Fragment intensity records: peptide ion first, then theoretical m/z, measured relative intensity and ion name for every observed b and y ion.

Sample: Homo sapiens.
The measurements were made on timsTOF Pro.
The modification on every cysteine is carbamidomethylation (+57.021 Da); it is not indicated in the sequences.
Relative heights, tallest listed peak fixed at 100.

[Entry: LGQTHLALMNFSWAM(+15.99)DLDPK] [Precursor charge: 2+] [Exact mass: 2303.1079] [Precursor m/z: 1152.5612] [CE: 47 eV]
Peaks
721.399, 100 b7+; 400.219, 92 b4+; 650.362, 79 b6+; 965.524, 76 b9+; 244.166, 70 y2+
834.483, 66 b8+; 805.376, 54 y7+; 537.278, 33 b5+; 734.339, 14 y6+

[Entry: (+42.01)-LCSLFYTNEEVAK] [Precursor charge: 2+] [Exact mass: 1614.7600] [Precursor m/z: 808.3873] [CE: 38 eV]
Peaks
403.165, 100 b3+; 953.457, 86 y8+; 790.394, 85 y7+; 316.133, 83 b2+; 218.150, 80 y2+
663.317, 74 b5+; 516.249, 72 b4+; 1100.526, 67 y9+; 317.218, 55 y3+; 927.428, 46 b7+
689.346, 42 y6+; 1300.642, 41 y11+; 575.304, 39 y5+; 446.261, 35 y4+; 826.380, 32 b6+
1213.610, 10 y10+; 1460.673, 10 y12+

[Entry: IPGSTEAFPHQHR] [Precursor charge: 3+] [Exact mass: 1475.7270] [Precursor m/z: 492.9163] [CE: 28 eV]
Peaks
674.348, 100 y5+; 337.678, 49 y5++; 633.802, 39 y11++; 577.295, 38 y4+; 312.178, 36 y2+
289.151, 35 y4++; 511.252, 35 y8++; 821.417, 31 y6+; 605.292, 28 y10++; 411.212, 26 y6++
892.454, 23 y7+; 355.198, 20 b4+; 440.236, 20 y3+; 446.730, 20 y7++; 456.245, 20 b5+
268.166, 18 b3+; 561.776, 16 y9++; 583.285, 15 b11++; 682.329, 14 y12++; 1122.544, 10 y9+
656.325, 7 b7+; 1021.496, 3 y8+

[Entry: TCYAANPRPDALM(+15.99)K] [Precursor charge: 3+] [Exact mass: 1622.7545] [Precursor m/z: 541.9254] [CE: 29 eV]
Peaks
600.314, 100 y11++; 262.086, 93 b2+; 761.861, 74 y13++; 681.845, 73 y12++; 294.148, 60 y2+
567.223, 58 b5+; 1057.546, 56 y9+; 1330.621, 53 b12+; 425.149, 51 b3+; 943.503, 31 y8+
472.255, 27 y8++; 1128.583, 27 y10+; 934.420, 13 b8+

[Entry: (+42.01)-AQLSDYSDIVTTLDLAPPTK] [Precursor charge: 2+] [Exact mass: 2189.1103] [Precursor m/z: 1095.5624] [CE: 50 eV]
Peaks
442.266, 100 y4+; 355.198, 36 b3+; 557.257, 36 b5+; 345.213, 26 y3+; 242.114, 24 b2+
720.320, 17 b6+; 922.379, 16 b8+; 741.414, 16 y7+; 513.303, 15 y5+; 1056.594, 14 y10+
1134.531, 14 b10+; 1383.773, 14 y13+; 442.230, 13 b4+; 854.498, 13 y8+; 1235.579, 12 b11+
1035.463, 11 b9+; 626.387, 11 y6+; 807.352, 7 b7+; 1268.746, 7 y12+; 1155.662, 6 y11+
248.160, 3 y2+

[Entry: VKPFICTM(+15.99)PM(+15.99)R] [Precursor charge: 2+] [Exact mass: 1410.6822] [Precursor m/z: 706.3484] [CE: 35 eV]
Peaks
745.407, 100 b6+; 667.290, 42 y5+; 1184.526, 39 y9+; 419.207, 36 y3+; 566.242, 35 y4+
827.321, 26 y6+; 940.405, 8 y7+; 993.490, 8 b8+; 1087.473, 8 y8+